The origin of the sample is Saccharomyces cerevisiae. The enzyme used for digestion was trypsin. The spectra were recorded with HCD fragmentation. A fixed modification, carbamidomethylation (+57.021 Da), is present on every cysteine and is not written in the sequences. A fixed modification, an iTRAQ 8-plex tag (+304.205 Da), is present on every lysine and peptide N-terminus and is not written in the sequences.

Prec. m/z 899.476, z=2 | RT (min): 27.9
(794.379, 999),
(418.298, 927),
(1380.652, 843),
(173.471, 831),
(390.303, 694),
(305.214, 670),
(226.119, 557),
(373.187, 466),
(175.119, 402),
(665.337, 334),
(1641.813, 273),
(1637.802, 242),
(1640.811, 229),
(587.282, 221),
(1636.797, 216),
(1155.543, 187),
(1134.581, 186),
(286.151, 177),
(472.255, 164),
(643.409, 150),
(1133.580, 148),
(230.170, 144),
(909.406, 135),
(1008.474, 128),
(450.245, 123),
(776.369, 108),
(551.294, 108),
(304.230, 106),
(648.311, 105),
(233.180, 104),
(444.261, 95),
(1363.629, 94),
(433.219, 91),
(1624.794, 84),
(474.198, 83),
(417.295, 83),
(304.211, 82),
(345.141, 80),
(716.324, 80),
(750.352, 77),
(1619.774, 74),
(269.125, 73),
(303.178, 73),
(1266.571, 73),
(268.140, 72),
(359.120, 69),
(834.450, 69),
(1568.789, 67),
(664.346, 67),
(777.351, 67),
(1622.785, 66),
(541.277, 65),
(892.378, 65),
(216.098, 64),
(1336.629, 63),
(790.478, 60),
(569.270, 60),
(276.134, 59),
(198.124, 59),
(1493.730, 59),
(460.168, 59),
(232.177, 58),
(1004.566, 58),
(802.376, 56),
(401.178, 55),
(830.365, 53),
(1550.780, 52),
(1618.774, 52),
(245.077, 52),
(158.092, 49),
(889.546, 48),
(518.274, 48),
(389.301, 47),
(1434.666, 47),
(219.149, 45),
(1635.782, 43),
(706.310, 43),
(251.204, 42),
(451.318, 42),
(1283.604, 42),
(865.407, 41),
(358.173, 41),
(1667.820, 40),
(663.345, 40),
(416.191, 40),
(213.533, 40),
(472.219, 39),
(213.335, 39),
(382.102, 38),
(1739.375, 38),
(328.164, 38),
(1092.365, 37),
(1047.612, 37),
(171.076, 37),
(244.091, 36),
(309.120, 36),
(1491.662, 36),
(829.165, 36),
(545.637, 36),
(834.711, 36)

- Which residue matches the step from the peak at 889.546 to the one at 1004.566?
  The two peaks differ by 115.020; this matches aspartate (D), residue mass 115.027.

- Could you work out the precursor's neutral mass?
  It comes to 1796.937 Da, via (m/z − 1.00728) × 2.

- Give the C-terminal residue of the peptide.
  Arginine (R).

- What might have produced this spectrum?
  LPQFVDENTFQR
ID confidence: 99%

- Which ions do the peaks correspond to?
  175.119 [y1] | 303.178 [y2] | 450.245 [y3] | 551.294 [y4] | 665.337 [y5] | 794.379 [y6] | 909.406 [y7] | 1008.474 [y8] | 1155.543 [y9] | 1283.604 [y10] | 1380.652 [y11] | 418.298 [b1] | 643.409 [b3] | 790.478 [b4] | 889.546 [b5] | 1004.566 [b6] | 158.092 [y1-NH3] | 286.151 [y2-NH3] | 433.219 [y3-NH3] | 648.311 [y5-NH3] | 776.369 [y6-H2O] | 777.351 [y6-NH3] | 892.378 [y7-NH3] | 569.270 [y9-H2O²⁺] | 1266.571 [y10-NH3] | 1363.629 [y11-NH3] | 390.303 [a1] | 198.124 [int(PQ-CO)] | 216.098 [int(NT)] | 226.119 [int(PQ)] | 244.091 [int(EN)] | 245.077 [int(DE)] | 276.134 [int(QF)] | 345.141 [int(ENT)] | 359.120 [int(DEN)] | 373.187 [int(PQF)] | 460.168 [int(DENT)] | 472.255 [int(PQFV)] | 587.282 [int(PQFVD)] | 716.324 [int(PQFVDE)] | 305.214 [tag ion]

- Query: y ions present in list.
  y1, y2, y3, y4, y5, y6, y7, y8, y9, y10 and y11.

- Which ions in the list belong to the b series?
  b1, b3, b4, b5 and b6.

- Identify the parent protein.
  26S proteasome regulatory subunit RPN1 (RPN1, P38764), residues 233 to 244.